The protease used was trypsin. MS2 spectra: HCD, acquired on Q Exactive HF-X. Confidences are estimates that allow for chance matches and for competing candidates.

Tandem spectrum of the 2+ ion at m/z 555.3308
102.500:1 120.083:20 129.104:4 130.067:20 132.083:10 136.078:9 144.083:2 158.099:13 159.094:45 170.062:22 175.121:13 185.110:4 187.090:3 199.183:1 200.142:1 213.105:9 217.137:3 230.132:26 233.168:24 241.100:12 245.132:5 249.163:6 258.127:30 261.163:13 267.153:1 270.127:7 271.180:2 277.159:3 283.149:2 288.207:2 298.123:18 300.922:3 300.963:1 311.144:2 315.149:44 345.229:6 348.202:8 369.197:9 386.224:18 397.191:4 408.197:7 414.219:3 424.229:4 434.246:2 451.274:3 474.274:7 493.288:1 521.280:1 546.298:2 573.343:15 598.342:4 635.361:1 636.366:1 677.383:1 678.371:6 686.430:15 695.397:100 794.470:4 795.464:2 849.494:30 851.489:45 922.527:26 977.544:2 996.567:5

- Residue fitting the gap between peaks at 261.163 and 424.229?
  Gap of 163.066 observed, consistent with residue mass 163.063 for tyrosine (Y).

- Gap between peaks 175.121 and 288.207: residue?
  They sit 113.086 apart, and that matches leucine or isoleucine (L/I) (residue mass 113.084).

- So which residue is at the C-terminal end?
  Arginine, written R.

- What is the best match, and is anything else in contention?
  #1 LFYLVEGIR (confidence 0.99)

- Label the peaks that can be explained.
  849.494 y7+, 233.168 a2+, 120.083 immonium F, 573.343 y5+, 686.430 y6+, 175.121 y1+, 261.163 b2+, 136.078 immonium Y, 474.274 y4+, 345.229 y3+, 996.567 y8+, 424.229 b3+, 288.207 y2+, 271.180 y2-NH3+
Apparently also in the isolation window: WAGVPFYIR [z=2] - 258.127 b2+, 315.149 b3+, 414.219 b4+, 451.274 y3+, 598.342 y4+, 695.397 y5+, 794.470 y6+, 851.489 y7+, 922.527 y8+